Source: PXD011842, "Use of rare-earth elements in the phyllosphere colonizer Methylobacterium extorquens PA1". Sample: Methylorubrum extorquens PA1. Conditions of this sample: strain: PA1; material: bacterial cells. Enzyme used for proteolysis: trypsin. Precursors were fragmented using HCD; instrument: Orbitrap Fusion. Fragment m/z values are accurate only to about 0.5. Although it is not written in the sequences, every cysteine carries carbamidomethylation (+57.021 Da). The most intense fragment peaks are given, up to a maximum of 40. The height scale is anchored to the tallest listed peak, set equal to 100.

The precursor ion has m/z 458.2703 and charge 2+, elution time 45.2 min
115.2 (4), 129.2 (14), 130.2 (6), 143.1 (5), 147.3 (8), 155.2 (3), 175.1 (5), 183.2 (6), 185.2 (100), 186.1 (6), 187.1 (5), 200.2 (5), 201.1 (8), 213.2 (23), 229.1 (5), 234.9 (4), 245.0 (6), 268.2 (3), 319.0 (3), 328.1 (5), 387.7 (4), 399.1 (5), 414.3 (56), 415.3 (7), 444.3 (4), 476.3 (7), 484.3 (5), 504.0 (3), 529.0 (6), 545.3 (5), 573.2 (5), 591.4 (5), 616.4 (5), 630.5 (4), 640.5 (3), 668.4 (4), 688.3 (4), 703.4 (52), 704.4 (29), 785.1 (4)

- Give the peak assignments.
  y1 147.3
y4 414.3
y5 545.3
y6 616.4
y7 703.4
b2 213.2
y1-H2O 129.2
b5-H2O 484.3
a2 185.2
y4 M+1 415.3
y7 M+1 704.4

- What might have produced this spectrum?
  LVSAMPGLK
Chance of being right: 0.99

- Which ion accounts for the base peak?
  m/z 185.2: a2, the first 2 residues (LV), charge 1+, minus CO.

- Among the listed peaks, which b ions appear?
  b2.

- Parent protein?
  Glutamate--tRNA ligase 1 (gltX1, A9W910), residues 351 to 359.